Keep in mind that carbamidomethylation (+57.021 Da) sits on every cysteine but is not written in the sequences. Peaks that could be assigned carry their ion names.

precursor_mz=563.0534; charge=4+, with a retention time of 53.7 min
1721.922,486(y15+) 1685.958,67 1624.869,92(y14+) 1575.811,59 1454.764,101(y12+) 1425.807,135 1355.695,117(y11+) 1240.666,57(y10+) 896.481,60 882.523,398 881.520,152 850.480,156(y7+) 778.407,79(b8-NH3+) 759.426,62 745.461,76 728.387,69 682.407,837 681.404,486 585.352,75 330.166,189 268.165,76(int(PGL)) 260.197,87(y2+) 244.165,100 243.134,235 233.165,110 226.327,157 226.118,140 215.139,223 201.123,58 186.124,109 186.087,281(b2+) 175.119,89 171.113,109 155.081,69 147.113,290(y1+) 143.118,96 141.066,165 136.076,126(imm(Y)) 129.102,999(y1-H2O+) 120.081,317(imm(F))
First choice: ANVDKPGLVDDFKNKYNALK (high)
Formula: C101H161N27O31; Precursor error: -0.3 ppm; Share of listed intensity explained: 43%; Observed mass: 2248.184 Da

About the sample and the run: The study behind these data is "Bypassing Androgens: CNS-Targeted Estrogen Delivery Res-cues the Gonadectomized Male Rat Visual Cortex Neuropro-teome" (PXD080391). Source species: Rattus norvegicus. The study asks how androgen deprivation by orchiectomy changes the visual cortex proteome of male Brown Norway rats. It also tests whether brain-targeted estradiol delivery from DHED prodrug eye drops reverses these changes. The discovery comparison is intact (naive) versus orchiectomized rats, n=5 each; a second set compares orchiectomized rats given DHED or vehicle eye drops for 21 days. The sample: strain: Brown Norway; material: visual cortex; treatment: orchiectomy. The proteins were cleaved with trypsin. The instrument was Orbitrap Exploris 480.